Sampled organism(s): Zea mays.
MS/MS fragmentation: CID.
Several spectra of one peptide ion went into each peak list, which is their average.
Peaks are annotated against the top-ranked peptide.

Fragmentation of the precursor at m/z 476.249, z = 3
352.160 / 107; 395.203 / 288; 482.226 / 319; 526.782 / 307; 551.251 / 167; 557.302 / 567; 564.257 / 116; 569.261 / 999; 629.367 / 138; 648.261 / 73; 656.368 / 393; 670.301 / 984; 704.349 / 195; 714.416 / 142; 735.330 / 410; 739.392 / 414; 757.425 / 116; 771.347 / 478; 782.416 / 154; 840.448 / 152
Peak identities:
395.203,y3+
482.226,y4+
551.251,y5-H2O+
557.302,b4+
569.261,y5+
656.368,b5+
670.301,y6+
739.392,b6-H2O+
757.425,b6+
771.347,y7+
840.448,b7-H2O+
Proposed sequence: KIEWVTTSSYGR
Certainty: very high
Mods: none | Molecular formula: C64H99N17O20 | Calculated monoisotopic mass: 1425.7252 Da | Residues the ladder does not order: K1-W4, Y10-R12